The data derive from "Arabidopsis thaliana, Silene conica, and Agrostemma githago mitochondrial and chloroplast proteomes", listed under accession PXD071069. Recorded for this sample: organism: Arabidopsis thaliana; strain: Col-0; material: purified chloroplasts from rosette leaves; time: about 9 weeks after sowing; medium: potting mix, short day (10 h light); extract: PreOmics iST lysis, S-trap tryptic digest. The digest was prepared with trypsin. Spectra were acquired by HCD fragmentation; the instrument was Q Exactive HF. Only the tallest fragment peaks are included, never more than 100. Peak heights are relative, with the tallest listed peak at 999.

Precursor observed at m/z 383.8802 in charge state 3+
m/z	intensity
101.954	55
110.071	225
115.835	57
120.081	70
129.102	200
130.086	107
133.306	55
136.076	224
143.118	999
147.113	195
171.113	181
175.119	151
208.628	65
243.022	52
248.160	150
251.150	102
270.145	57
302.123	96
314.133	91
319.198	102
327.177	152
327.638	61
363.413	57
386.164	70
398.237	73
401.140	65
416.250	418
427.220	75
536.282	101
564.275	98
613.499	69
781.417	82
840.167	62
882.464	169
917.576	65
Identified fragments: 147.113 -> y1; 248.160 -> y2; 319.198 -> y3; 416.250 -> y4; 208.628 -> y4^2+; 781.417 -> y7; 882.464 -> y8; 327.177 -> y9^3+; 171.113 -> b2; 129.102 -> y1-H2O; 130.086 -> y1-NH3; 398.237 -> y4-H2O; 536.282 -> y5-NH3; 143.118 -> a2; 251.150 -> internal-LH; 270.145 -> internal-PAT; 314.133 -> internal-PTD; 427.220 -> internal-IPTD; 564.275 -> internal-PTDLH; 110.071 -> immonium H
Suggested sequence: GIPTDLHPATK
Match probability: 99%
Chemical formula: C51H84N14O16; Calculated monoisotopic mass: 1148.6190 Da; Cleavages seen: 7 of 10; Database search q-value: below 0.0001; Precursor neutral mass: 1148.619 Da